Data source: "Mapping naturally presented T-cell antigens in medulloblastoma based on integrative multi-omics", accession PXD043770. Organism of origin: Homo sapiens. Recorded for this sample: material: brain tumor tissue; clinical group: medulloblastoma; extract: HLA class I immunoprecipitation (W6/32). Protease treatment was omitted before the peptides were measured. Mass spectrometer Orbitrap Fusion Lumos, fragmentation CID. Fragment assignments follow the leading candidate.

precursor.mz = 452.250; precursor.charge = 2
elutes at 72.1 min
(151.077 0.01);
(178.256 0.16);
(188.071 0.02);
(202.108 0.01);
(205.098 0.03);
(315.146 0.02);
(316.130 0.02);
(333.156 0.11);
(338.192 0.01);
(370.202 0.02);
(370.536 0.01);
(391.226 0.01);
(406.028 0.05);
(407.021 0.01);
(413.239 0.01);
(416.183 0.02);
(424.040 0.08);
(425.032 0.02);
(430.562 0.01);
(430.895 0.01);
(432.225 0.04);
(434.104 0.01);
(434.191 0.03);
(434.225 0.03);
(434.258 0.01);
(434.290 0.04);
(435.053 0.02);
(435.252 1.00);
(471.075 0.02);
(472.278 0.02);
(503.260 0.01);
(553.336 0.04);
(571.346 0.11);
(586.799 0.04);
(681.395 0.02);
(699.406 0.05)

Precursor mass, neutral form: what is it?
The calculation (m/z − 1.00728) × 2 returns 902.485 Da.

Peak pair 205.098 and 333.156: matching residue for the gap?
Observed difference: 128.058. Matching residue: glutamine (Q). Residue mass: 128.059.

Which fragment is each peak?
| m/z | ion |
|---|---|
| 205.10 | y1+ +W |
| 333.16 | y2+ +Q |
| 432.23 | y3+ +V |
| 503.26 | y4+ +A |
| 472.28 | b5+ |
| 571.35 | b6+ +V |
| 699.41 | b7+ +Q |
| 315.15 | y2-H2O+ |
| 316.13 | y2-NH3+ |
| 553.34 | b6-H2O+ |
| 681.40 | b7-H2O+ |

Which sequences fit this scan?
ISISAVQW (0.99)

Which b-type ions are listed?
b5, b6 and b7.